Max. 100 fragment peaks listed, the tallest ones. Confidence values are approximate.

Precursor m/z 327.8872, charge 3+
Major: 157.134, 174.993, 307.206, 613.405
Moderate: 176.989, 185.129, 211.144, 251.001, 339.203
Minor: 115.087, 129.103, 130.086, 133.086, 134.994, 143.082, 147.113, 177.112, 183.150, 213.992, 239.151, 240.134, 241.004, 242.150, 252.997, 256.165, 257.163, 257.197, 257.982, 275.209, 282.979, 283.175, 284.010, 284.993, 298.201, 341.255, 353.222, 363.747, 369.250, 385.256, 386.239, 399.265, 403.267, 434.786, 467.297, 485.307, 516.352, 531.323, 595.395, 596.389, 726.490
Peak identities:
| m/z | ion |
|---|---|
| 147.113 | y1 |
| 275.209 | y2 |
| 403.267 | y3 |
| 516.352 | y4 |
| 613.405 | y5 |
| 307.206 | y5(2+) |
| 726.490 | y6 |
| 363.747 | y6(2+) |
| 399.265 | y7(2+) |
| 434.786 | y8(2+) |
| 185.129 | b2 |
| 256.165 | b3 |
| 369.250 | b4 |
| 129.103 | y1-H2O |
| 130.086 | y1-NH3 |
| 257.197 | y2-H2O |
| 385.256 | y3-H2O |
| 386.239 | y3-NH3 |
| 157.134 | a2 |
| 341.255 | a4 |
| 115.087 | AA-CO internal |
| 143.082 | AA internal |
| 183.150 | IP-CO internal |
| 211.144 | IP internal |
| 242.150 | LQ internal |
| 257.163 | QK internal |
| 339.203 | PLQ internal |
| 353.222 | AAIP internal |
| 467.297 | PLQK internal |
Peptide call: LAAIPLQKK
Confidence: 99%
PTMs: none; Chemical formula: C46H84N12O11; Precursor mass error: +1.5 ppm; Share of listed intensity explained: 69%; Bonds covered: 8 of 8

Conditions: The specimen is from Homo sapiens. The protein sample was treated with trypsin for digestion. Spectra were acquired by HCD fragmentation.